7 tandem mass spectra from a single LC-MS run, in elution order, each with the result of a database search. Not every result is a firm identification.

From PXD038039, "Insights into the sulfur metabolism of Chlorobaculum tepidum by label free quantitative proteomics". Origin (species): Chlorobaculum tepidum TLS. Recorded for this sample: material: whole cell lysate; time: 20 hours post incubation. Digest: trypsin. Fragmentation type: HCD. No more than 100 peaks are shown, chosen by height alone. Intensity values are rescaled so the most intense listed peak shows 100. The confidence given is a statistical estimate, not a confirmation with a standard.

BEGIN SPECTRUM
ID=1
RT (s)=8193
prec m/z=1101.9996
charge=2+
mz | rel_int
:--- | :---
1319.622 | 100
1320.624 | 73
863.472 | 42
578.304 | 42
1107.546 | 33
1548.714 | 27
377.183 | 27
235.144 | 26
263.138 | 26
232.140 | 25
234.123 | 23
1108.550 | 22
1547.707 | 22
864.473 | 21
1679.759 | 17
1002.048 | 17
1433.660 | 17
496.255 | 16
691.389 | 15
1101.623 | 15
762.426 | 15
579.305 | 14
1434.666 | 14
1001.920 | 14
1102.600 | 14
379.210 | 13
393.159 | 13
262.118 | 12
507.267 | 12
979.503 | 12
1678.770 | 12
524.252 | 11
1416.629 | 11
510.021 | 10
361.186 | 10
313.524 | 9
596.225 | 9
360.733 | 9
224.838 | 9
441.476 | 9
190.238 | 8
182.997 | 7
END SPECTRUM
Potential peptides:
#1 YVNFMNNPDEDTAIAQFGR with an M+1 precursor (0.99)
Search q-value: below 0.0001; Order not fixed by the main ion series: Y1-V2, P8-D9, E10-D11, G18-R19
Assignments:
| m/z | ion |
|---|---|
| 1319.622 | y12 |
| 1320.624 | y12 isotope |
| 863.472 | y8 |
| 578.304 | y5 |
| 1107.546 | y10 |
| 1548.714 | y14 isotope |
| 377.183 | b3 |
| 235.144 | a2 |
| 263.138 | b2 |
| 232.140 | y2 |
| 234.123 | internal NF-CO |
| 1108.550 | y10 isotope |
| 1547.707 | y14 |
| 864.473 | y8 isotope |
| 1433.660 | y13 |
| 496.255 | a4 |
| 691.389 | y6 |
| 762.426 | y7 |
| 579.305 | y5 isotope |
| 1434.666 | y13 isotope |
| 379.210 | y3 |
| 393.159 | internal NFM |
| 262.118 | internal NF |
| 507.267 | y4 |
| 524.252 | b4 |
| 1416.629 | y13-NH3 |
| 361.186 | internal VNF |

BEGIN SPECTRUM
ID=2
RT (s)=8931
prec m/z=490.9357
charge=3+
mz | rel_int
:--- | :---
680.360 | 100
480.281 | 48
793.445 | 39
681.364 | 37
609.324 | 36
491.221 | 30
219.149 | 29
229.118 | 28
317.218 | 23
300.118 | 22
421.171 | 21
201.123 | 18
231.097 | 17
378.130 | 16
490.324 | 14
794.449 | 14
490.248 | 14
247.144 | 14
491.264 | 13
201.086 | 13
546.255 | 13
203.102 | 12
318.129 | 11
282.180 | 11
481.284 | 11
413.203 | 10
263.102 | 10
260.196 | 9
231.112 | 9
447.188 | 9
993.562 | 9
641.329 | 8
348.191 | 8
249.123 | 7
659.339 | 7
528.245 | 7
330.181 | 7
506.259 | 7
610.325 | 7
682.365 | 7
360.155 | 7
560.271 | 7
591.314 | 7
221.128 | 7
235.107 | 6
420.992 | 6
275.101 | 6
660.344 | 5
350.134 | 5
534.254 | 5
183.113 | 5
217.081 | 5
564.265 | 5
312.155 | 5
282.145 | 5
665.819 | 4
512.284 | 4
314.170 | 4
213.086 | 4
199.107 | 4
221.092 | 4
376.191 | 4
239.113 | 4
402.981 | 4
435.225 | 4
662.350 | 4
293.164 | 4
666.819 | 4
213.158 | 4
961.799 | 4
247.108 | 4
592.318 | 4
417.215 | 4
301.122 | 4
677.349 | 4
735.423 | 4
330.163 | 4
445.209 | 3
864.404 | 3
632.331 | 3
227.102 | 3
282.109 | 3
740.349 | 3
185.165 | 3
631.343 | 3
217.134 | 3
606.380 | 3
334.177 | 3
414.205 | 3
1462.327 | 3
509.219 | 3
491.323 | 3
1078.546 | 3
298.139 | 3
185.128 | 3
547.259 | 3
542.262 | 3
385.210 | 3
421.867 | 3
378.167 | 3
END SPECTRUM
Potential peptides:
#1 VFTESLLAEYGIK with an M+1 precursor (0.99)
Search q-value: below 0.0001; Order not fixed by the main ion series: V1-F2, I12-K13
Assignments:
| m/z | ion |
|---|---|
| 680.360 | y6 |
| 480.281 | y4 |
| 793.445 | y7 |
| 681.364 | y6 isotope |
| 609.324 | y5 |
| 219.149 | a2 |
| 317.218 | y3 |
| 300.118 | internal TES-H2O |
| 421.171 | internal AEYG |
| 201.123 | internal SL |
| 231.097 | internal TE |
| 794.449 | y7 isotope |
| 247.144 | b2 |
| 201.086 | internal AE |
| 546.255 | b5-H2O |
| 203.102 | internal TE-CO |
| 318.129 | internal TES |
| 481.284 | y4 isotope |
| 260.196 | y2 |
| 231.112 | internal FT-H2O |
| 993.562 | y9 |
| 348.191 | b3 |
| 249.123 | internal FT |
| 659.339 | b6-H2O |
| 330.181 | b3-H2O |
| 610.325 | y5 isotope |
| 682.365 | y6 2nd isotope |
| 360.155 | internal FTE-H2O |
| 591.314 | y5-H2O |
| 221.128 | internal FT-CO |
| 660.344 | b6-H2O isotope |
| 350.134 | internal EYG |
| 183.113 | internal SL-H2O |
| 217.081 | internal ES |
| 564.265 | b5 |
| 312.155 | internal ESL-H2O |
| 314.170 | internal LAE |
| 213.086 | internal TE-H2O |
| 221.092 | internal YG |
| 662.350 | y6-H2O |
| 592.318 | y5-H2O isotope |
| 301.122 | internal TES-H2O isotope |
| 677.349 | b6 |
| 330.163 | internal ESL |
| 334.177 | internal YGI |
| 185.128 | internal LA |
| 547.259 | b5-H2O isotope |
| 378.167 | internal FTE |

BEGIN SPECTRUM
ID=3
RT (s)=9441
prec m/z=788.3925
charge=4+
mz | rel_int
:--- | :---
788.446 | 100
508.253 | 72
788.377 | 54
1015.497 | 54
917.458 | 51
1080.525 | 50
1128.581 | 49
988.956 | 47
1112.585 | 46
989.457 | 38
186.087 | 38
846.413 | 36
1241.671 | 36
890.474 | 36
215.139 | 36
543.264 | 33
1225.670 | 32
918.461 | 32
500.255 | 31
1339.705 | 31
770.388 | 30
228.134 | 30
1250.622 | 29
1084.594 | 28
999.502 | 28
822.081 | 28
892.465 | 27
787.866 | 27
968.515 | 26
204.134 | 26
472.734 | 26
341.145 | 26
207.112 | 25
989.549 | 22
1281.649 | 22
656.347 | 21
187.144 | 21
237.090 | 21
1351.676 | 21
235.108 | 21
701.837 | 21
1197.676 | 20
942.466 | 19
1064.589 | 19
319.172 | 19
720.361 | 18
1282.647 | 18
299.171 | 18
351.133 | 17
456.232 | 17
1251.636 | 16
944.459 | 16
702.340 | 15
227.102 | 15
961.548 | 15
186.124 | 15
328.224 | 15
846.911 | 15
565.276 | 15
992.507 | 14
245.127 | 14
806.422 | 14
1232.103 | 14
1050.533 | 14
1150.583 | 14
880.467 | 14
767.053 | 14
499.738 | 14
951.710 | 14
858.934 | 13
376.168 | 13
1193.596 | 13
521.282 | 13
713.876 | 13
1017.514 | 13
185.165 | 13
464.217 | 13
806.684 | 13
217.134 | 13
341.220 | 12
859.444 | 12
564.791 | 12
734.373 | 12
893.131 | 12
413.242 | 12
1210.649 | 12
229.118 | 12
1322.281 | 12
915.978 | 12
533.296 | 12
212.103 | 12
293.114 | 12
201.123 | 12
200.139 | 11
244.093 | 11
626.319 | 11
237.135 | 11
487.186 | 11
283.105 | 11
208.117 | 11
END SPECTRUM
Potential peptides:
#1 FSSTQVGKPFMTFPENTGLYFNLSHSGR with an M+1 precursor (0.90)
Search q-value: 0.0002; Order not fixed by the main ion series: F1-S2, S3-F13, P14-N16, S26-R28
Assignments:
| m/z | ion |
|---|---|
| 917.458 | y8 |
| 1080.525 | y9 |
| 846.413 | y15^2+ |
| 543.264 | y5 |
| 918.461 | y8 isotope |
| 770.388 | y7 |
| 1250.622 | y11 |
| 207.112 | a2 |
| 656.347 | y6 |
| 1351.676 | y12 |
| 235.108 | b2 |
| 319.172 | y3 |
| 456.232 | y4 |
| 1251.636 | y11 isotope |
| 944.459 | b25^3+ |
| 846.911 | y15^2+ isotope |
| 1193.596 | y10 |

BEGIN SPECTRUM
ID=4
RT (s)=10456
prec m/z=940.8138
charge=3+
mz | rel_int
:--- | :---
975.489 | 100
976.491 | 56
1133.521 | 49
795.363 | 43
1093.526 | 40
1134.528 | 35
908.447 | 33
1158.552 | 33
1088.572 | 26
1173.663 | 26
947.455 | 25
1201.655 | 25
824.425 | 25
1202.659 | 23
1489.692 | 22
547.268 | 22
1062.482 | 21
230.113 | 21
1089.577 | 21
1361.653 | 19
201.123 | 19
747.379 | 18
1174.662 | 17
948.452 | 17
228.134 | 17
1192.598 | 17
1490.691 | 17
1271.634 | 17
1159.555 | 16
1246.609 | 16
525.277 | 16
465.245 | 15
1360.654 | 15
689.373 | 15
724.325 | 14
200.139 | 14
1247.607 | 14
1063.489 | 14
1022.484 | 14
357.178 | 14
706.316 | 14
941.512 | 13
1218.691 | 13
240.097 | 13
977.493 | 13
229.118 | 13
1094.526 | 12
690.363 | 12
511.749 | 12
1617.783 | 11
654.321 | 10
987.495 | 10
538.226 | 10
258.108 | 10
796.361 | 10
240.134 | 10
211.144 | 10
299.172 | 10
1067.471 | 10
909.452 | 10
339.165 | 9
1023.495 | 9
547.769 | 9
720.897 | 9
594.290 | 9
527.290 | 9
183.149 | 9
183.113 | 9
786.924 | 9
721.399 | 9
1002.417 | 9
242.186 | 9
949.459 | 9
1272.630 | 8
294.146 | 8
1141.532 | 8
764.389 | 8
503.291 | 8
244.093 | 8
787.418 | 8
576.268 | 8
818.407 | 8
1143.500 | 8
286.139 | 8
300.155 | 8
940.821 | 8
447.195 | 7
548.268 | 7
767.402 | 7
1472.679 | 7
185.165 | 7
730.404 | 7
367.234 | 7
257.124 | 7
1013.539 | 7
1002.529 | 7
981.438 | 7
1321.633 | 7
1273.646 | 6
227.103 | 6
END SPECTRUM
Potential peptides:
#1 RAGELYGLDILKENLADEEWNITR with an M+2 precursor (0.90)
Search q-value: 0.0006; Order not fixed by the main ion series: R1-L5, L8-D9, N21-R24
Assignments:
| m/z | ion |
|---|---|
| 975.489 | b9 |
| 976.491 | b9 isotope |
| 1133.521 | y9 |
| 1134.528 | y9 isotope |
| 1088.572 | b10 |
| 1173.663 | a11 |
| 947.455 | y7 |
| 1201.655 | b11 |
| 1202.659 | b11 isotope |
| 1489.692 | y12 |
| 1062.482 | y8 |
| 1089.577 | b10 isotope |
| 1361.653 | y11 isotope |
| 747.379 | b7 |
| 1174.662 | a11 isotope |
| 948.452 | y7 isotope |
| 1490.691 | y12 isotope |
| 1246.609 | y10 |
| 1360.654 | y11 |
| 689.373 | y5 |
| 1247.607 | y10 isotope |
| 1063.489 | y8 isotope |
| 357.178 | internal ENL |
| 240.097 | internal AGE-H2O |
| 977.493 | b9 2nd isotope |
| 690.363 | b6 |
| 1617.783 | y13 |
| 258.108 | internal AGE |
| 299.172 | internal NLA |
| 339.165 | internal ENL-H2O |
| 720.897 | b13-H2O^2+ |
| 527.290 | b5 |
| 786.924 | b14^2+ |
| 721.399 | b13-H2O^2+ isotope |
| 949.459 | y7 2nd isotope |
| 503.291 | y4 |
| 818.407 | y6 |
| 286.139 | internal GLD |
| 300.155 | internal GEL |
| 1472.679 | y12-NH3 |

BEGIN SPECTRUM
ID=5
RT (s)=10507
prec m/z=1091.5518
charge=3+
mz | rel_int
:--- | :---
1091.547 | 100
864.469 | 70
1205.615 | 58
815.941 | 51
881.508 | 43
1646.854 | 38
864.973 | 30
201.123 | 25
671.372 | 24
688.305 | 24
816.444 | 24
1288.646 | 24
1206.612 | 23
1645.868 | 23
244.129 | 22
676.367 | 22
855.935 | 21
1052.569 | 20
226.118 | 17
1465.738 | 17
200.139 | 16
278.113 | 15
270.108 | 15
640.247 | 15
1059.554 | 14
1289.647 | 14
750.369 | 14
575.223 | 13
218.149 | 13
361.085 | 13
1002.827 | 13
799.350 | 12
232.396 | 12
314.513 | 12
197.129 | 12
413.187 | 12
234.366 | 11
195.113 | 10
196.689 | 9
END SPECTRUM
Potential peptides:
#1 QWYNIQADLPSPMPPPVGLDGNPIGPDALAK with an M+1 precursor (0.45)
#2 QWYN[Deamidated]IQADLPSPMPPPVGLDGNPIGPDALAK (0.10)
#3 none of these (0.45)
The extra dalton could be deamidation or an isotope peak.
Assignments, taking the likeliest candidate:
| m/z | ion |
|---|---|
| 864.469 | y18^2+ |
| 815.941 | y17^2+ |
| 881.508 | y9 |
| 864.973 | y18^2+ isotope |
| 201.123 | y2-NH3 |
| 671.372 | y7 |
| 688.305 | b5-NH3 |
| 816.444 | y17^2+ isotope |
| 1052.569 | y11 |
| 200.139 | y2-H2O |
| 270.108 | internal GPD |
| 575.223 | b4-NH3 |
| 218.149 | y2 |
| 413.187 | internal PSPM |

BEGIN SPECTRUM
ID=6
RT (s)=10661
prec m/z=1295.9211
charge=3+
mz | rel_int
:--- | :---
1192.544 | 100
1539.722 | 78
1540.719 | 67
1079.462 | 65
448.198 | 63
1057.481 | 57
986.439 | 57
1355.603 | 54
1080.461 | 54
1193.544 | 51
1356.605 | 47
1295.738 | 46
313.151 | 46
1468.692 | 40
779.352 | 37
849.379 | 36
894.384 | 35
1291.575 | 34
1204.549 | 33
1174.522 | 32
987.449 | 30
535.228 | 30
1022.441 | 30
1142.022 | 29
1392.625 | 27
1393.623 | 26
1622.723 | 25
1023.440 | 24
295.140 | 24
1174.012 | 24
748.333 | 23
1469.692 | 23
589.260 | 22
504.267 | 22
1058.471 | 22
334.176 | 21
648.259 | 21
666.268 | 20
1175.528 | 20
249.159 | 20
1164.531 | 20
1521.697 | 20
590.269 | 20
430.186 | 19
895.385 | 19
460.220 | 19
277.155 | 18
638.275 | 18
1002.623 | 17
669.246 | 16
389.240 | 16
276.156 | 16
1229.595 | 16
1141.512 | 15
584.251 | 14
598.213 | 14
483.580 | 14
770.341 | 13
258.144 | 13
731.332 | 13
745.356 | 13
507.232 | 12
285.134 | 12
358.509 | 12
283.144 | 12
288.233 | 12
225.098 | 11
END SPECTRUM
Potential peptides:
#1 YFHSMLDQGIYLAPSQFEAM[Oxidation]FTSFAHTDEDLEK with an M+1 precursor (0.90)
#2 YFHSMLDQGIYLAPSQ[Deamidated]FEAM[Oxidation]FTSFAHTDEDLEK (0.05)
The extra dalton could be deamidation or an isotope peak.
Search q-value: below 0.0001; Order not fixed by the main ion series: Y1-H3, P14-M20, D28-E29, E32-K33
Assignments, taking the likeliest candidate:
| m/z | ion |
|---|---|
| 1192.544 | b10 |
| 1539.722 | b13 |
| 1540.719 | b13 isotope |
| 1079.462 | b9 |
| 448.198 | b3 |
| 1057.481 | y9 |
| 986.439 | y8 |
| 1355.603 | b11 |
| 1080.461 | b9 isotope |
| 1193.544 | b10 isotope |
| 1356.605 | b11 isotope |
| 313.151 | internal PSQ |
| 1468.692 | b12 |
| 779.352 | b6 |
| 849.379 | y7 |
| 894.384 | b7 |
| 1291.575 | y11 |
| 1204.549 | y10 |
| 987.449 | y8 isotope |
| 535.228 | b4 |
| 1022.441 | b8 |
| 1392.625 | y12 |
| 1393.623 | y12 isotope |
| 1622.723 | y14-CH4SO |
| 1023.440 | b8 isotope |
| 295.140 | internal PSQ-H2O |
| 748.333 | y6 |
| 1469.692 | b12 isotope |
| 589.260 | internal PSQFE |
| 504.267 | y4 |
| 334.176 | internal GIY |
| 648.259 | b5-H2O |
| 666.268 | b5 |
| 249.159 | internal IY-CO |
| 1164.531 | b20-H2O^2+ |
| 1521.697 | b13-H2O |
| 430.186 | b3-H2O |
| 895.385 | b7 isotope |
| 460.220 | internal PSQF |
| 277.155 | internal IY |
| 638.275 | a5 |
| 389.240 | y3 |
| 276.156 | y2 |
| 770.341 | y13^2+ |
| 258.144 | y2-H2O |
| 507.232 | a4 |
| 285.134 | internal FH |
| 283.144 | a2 |
| 225.098 | internal HS |

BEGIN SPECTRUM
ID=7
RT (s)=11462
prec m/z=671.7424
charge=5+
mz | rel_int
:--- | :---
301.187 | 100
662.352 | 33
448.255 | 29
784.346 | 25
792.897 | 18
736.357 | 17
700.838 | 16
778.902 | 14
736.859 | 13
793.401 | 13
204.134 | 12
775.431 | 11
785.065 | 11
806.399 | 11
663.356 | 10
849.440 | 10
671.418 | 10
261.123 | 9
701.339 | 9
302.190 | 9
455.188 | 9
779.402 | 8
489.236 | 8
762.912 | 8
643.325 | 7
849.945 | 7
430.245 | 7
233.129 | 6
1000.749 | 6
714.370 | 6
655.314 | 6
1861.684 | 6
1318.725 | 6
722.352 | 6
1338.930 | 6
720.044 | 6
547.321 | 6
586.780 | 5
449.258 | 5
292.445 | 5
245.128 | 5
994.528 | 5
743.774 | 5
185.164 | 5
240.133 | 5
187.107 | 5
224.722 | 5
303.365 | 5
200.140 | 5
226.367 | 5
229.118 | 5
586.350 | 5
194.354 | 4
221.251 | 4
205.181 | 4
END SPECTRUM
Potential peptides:
#1 TTDHSLEKPYIDALIKEWQM[Oxidation]YLDVFPGK with an M+1 precursor (0.90)
#2 TTDHSLEKPYIDALIKEW[Oxidation]QMYLDVFPGK with an M+1 precursor (0.10)
The peaks do not settle the modification site.
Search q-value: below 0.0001; Order not fixed by the main ion series: T1-H4, S5-E7, K8-Y10, K16-W18, Q19-Y21, G27-K28
Assignments, taking the likeliest candidate:
| m/z | ion |
|---|---|
| 301.187 | y3 |
| 662.352 | y6 |
| 448.255 | y4 |
| 784.346 | b7 |
| 792.897 | b14^2+ |
| 736.357 | b13^2+ |
| 700.838 | b12^2+ |
| 736.859 | b13^2+ isotope |
| 793.401 | b14^2+ isotope |
| 204.134 | y2 |
| 775.431 | y7 |
| 663.356 | y6 isotope |
| 849.440 | b15^2+ |
| 261.123 | internal PY |
| 701.339 | b12^2+ isotope |
| 302.190 | y3 isotope |
| 455.188 | b4 |
| 489.236 | internal PYID |
| 643.325 | b11^2+ |
| 849.945 | b15^2+ isotope |
| 430.245 | y4-H2O |
| 233.129 | internal PY-CO |
| 714.370 | b18^3+ |
| 547.321 | y5 |
| 586.780 | b10^2+ |
| 449.258 | y4 isotope |
| 245.128 | internal FP |
| 187.107 | y2-NH3 |
| 229.118 | internal ID |